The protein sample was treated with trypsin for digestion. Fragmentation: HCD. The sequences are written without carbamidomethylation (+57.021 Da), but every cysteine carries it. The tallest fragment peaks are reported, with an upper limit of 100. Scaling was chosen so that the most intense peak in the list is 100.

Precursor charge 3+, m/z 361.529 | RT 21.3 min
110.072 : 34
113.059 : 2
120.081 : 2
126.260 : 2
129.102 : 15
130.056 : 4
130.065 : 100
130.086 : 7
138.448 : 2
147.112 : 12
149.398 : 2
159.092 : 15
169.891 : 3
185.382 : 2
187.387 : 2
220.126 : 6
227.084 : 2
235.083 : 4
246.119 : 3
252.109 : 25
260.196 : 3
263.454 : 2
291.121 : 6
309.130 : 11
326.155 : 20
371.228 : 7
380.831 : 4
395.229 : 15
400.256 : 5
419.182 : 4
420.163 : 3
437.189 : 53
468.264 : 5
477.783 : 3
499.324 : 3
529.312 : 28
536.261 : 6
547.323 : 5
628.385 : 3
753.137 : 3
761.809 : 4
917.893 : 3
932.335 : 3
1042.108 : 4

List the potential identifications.
* HNGQVWTLK, probability 0.99

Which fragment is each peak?
147.112 y(1), 260.196 y(2), 547.323 y(4), 252.109 b(2), 309.130 b(3), 437.189 b(4), 536.261 b(5), 129.102 y(1)-18, 130.086 y(1)-17, 529.312 y(4)-18, 628.385 y(5)-18, 235.083 b(2)-17, 291.121 b(3)-18, 419.182 b(4)-18, 420.163 b(4)-17, 110.072 imm H, 159.092 imm W

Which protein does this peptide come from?
Protein kinase C-binding protein NELL1 (NELL1, Q92832), residues 642 to 650.